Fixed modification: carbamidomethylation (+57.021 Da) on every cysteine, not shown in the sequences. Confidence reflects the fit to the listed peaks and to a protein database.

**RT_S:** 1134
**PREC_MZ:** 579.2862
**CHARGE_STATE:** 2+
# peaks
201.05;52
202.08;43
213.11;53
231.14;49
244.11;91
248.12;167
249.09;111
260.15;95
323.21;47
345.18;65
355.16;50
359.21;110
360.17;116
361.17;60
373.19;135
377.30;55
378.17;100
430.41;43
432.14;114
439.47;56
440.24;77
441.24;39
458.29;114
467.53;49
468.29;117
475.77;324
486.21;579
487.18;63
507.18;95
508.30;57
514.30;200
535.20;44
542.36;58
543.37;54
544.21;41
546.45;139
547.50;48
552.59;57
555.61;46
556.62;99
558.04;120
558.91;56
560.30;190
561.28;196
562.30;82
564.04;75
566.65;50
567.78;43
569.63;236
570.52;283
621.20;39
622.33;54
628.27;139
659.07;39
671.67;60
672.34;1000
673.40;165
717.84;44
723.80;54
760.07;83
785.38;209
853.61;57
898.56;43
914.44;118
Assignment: SGDLLPTDDPK - 0.99
Modifications: none; Mass error: -2.9 ppm; Backbone bonds with an ion: 6 of 10; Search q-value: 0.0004; Protein: Glutathione-S-transferase/glutaredoxin, putative (Tb07.28B13.560, Q57WG5); Location: 226-236; Residues whose order the peaks leave open: S1-G2, P6-D8, P10-K11
Peak labels: 244.11 = y2; 260.15 = b3; 345.18 = a4; 355.16 = b4-H2O; 359.21 = y3; 373.19 = b4; 458.29 = a5; 468.29 = b5-H2O; 486.21 = b5; 487.18 = b5 iso1; 507.18 = y9++; 570.52 = precursor-H2O++; 672.34 = y6; 673.40 = y6 iso1; 785.38 = y7; 898.56 = y8; 914.44 = b9

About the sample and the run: Material from Trypanosoma brucei brucei TREU927 was analysed. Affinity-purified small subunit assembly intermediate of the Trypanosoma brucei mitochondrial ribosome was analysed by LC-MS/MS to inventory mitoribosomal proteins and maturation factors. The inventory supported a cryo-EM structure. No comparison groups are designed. Sample details: strain: TREU927; material: affinity-purified mitoribosomal small subunit assembly intermediate. Digestion was done with trypsin. MS/MS acquired on LTQ Orbitrap Elite. Expect fragment mass errors of up to 0.5 m/z.